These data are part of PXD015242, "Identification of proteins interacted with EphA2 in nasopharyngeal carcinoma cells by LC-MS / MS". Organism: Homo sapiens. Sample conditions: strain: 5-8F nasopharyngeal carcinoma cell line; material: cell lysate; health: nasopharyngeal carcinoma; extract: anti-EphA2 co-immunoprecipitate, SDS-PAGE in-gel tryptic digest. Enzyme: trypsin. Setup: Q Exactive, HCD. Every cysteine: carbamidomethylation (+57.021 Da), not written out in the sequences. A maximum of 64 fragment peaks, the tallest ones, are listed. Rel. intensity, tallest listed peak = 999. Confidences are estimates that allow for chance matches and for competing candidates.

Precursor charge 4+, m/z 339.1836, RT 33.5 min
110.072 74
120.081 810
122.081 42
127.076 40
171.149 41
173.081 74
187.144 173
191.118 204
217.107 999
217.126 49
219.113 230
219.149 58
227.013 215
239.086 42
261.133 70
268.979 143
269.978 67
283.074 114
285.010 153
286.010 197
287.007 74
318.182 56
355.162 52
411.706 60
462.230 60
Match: AFVLTLCHHQK (near certain, 99%)
Protein: Growth factor receptor-bound protein 10 (GRB10, Q13322) | Residues: 528-538 | Organism: Homo sapiens | Neutral mass: 1352.705 Da
Annotated peaks: {"imm(F)": 120.081, "b2": 219.113, "a2": 191.118, "imm(H)": 110.072, "y6++": 411.706, "y7++": 462.230, "b3": 318.182, "y5++": 355.162}